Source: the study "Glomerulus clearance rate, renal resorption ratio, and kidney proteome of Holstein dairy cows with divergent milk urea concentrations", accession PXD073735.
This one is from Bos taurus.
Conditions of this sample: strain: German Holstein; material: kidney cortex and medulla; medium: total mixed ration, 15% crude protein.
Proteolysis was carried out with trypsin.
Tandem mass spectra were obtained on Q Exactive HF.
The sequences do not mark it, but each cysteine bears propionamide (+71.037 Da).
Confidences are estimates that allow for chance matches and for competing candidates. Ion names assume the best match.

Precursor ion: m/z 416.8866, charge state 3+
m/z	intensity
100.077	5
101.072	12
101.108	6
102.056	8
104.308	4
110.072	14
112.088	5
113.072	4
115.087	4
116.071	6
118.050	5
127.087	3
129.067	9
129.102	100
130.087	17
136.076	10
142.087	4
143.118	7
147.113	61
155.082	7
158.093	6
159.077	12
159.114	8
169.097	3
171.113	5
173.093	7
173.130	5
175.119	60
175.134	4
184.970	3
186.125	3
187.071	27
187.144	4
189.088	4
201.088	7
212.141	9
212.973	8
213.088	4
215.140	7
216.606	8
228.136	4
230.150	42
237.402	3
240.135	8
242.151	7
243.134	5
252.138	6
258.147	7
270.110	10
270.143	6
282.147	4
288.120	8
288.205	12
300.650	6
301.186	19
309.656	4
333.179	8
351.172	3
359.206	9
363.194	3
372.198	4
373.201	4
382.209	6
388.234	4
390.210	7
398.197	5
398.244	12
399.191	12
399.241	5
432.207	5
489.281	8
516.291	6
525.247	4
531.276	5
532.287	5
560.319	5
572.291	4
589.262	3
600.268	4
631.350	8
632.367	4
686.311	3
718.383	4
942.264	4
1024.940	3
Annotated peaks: 175.119 (y1), 390.210 (y3), 489.281 (y4), 560.319 (y5), 631.350 (y6), 718.383 (y7), 432.207 (b3), 216.606 (b3^2), 531.276 (b4), 309.656 (b5^2), 158.093 (y1-NH3), 372.198 (y3-H2O), 300.650 (b5-H2O^2), 101.072 (imm Q), 112.088 (imm R-NH3)
Candidate: RQM(ox)VSAAVQSR (prob. 99%)
Explained intensity: 18%; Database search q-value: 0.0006; Residues the ladder does not order: R1-M3, Q9-S10